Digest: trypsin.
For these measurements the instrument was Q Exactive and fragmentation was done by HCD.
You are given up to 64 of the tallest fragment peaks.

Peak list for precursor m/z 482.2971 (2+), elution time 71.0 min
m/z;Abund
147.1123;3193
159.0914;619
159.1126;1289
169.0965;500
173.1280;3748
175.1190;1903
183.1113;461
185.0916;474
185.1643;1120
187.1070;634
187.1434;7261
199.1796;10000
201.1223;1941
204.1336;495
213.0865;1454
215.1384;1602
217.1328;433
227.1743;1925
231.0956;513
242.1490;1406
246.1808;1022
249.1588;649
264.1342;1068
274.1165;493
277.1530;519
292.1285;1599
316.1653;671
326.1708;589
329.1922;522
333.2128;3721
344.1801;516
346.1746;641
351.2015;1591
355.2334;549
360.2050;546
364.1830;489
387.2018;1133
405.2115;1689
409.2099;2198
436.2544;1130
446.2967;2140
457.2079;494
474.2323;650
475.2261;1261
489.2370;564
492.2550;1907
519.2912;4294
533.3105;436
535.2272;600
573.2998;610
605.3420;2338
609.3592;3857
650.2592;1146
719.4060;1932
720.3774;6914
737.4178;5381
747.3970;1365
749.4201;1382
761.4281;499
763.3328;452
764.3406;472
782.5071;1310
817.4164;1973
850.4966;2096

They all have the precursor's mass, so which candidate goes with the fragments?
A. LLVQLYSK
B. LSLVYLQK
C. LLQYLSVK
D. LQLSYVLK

LLQYLSVK, candidate C. Ion types: b and y; matched: 4 for A, 3 for B, 9 for C and 5 for D.

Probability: 99%
Annotated peaks: 147.1123 y1, 246.1808 y2, 333.2128 y3, 446.2967 y4, 609.3592 y5, 737.4178 y6, 850.4966 y7, 227.1743 b2, 355.2334 b3, 215.1384 y4-NH3²⁺, 719.4060 y6-H2O, 360.2050 y6-H2O²⁺, 199.1796 a2, 346.1746 internal YLS-H2O, 364.1830 internal YLS, 405.2115 internal LQY